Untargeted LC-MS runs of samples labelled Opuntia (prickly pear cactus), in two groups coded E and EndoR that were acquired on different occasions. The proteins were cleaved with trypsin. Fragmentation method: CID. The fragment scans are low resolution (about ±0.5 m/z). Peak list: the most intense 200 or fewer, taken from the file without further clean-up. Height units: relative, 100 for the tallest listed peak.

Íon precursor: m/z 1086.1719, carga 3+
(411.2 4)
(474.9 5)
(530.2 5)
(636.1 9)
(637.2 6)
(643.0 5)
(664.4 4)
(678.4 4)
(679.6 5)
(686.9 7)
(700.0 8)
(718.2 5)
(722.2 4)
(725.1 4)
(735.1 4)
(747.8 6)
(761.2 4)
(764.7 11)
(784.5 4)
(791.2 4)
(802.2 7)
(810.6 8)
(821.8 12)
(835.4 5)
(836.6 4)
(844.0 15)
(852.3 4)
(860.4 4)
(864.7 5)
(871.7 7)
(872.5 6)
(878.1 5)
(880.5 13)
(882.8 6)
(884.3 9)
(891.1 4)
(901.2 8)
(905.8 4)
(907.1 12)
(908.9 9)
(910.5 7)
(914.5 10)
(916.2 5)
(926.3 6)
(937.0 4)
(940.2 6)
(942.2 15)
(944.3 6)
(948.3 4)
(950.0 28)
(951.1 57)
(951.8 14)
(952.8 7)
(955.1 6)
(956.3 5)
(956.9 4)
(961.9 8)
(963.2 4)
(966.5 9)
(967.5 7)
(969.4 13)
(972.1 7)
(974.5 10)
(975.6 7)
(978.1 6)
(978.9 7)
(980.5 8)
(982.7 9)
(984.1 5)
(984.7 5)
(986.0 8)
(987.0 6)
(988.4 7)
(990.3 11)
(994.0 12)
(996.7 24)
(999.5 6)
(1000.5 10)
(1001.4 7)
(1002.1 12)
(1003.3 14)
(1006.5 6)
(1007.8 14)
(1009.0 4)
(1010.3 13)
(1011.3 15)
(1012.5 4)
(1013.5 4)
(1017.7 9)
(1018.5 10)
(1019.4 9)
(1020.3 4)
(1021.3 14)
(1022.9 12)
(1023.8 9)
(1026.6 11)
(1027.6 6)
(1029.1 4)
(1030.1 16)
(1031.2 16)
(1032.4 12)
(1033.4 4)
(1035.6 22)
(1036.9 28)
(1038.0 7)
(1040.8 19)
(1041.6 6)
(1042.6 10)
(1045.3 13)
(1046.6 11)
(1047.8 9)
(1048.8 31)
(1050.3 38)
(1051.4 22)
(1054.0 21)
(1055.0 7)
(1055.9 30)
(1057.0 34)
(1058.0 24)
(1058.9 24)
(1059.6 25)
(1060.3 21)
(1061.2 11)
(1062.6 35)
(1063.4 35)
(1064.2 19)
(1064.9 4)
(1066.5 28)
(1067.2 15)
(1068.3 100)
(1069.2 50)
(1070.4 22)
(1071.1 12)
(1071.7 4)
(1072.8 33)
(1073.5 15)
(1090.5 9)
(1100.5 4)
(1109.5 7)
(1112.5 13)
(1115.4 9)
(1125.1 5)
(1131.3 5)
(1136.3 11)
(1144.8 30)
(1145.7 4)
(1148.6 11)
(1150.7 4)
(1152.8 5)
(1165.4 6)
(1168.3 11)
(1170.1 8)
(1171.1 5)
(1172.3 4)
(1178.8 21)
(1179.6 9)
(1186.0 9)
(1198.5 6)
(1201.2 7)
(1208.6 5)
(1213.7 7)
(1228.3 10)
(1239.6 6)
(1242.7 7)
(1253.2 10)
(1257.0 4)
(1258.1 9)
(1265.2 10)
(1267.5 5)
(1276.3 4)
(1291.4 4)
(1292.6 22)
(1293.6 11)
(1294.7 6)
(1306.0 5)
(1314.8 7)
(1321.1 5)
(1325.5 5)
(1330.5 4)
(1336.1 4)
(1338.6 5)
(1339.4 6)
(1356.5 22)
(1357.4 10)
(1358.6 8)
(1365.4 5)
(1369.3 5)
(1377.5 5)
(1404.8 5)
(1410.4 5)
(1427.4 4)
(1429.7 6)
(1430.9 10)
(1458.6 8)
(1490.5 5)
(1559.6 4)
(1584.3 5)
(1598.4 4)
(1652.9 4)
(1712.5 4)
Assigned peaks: 636.1: y6 | 880.5: y8 | 951.1: y18 2+ | 1000.5: y19 2+ | 1178.8: y23 2+ | 1228.3: y24 2+ | 1115.4: b10 | 1356.5: b13 | 901.2: b18 2+ | 982.7: b19 2+ | 1062.6: y21-H2O 2+ | 1357.4: b13 13C
Best candidate: EVEDSELVDVAAVSAGN[Deamidated]NYEIGNMIAEAMSK
Chance of being right: 40%
Also possible: EVEDSELVDVAAVSAGNN[Deamidated]YEIGNMIAEAMSK - 25%; EVEDSELVDVAAVSAGNNYEIGNMIAEAMSK isolated at M+1 - 15%